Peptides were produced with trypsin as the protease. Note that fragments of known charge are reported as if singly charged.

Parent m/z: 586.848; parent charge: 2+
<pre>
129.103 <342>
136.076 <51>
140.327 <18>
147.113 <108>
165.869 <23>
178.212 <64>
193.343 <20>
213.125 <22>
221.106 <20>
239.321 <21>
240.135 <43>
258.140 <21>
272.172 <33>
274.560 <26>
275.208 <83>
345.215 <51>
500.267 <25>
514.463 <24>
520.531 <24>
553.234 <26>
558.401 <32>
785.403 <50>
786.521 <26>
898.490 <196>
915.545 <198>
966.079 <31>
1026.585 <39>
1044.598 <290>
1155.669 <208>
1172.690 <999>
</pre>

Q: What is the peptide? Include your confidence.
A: KEEIDGLLKK
Reliability: 0.99

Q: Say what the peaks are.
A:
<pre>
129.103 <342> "y1-H2O"
136.076 <51> "unknown"
140.327 <18> "unknown"
147.113 <108> "y1"
165.869 <23> "unknown"
178.212 <64> "unknown"
193.343 <20> "unknown"
213.125 <22> "unknown"
221.106 <20> "unknown"
239.321 <21> "unknown"
240.135 <43> "b2-H2O"
258.140 <21> "b2"
272.172 <33> "unknown"
274.560 <26> "unknown"
275.208 <83> "y2"
345.215 <51> "unknown"
500.267 <25> "b4"
514.463 <24> "unknown"
520.531 <24> "unknown"
553.234 <26> "unknown"
558.401 <32> "y5"
785.403 <50> "b7"
786.521 <26> "y7"
898.490 <196> "b8"
915.545 <198> "y8"
966.079 <31> "unknown"
1026.585 <39> "b9"
1044.598 <290> "y9"
1155.669 <208> "unknown"
1172.690 <999> "prec"
</pre>

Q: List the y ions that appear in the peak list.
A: y1, y2, y5, y7, y8 and y9.

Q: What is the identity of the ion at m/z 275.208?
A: What appears at m/z 275.208 is y2, namely the last 2 residues (KK), charge 1+.

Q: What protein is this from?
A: Translation elongation factor 2-like (LOC113505410, A0A7E5WSW3, Trichoplusia ni), residues 295 to 304 (other genes whose proteins hold it: 1).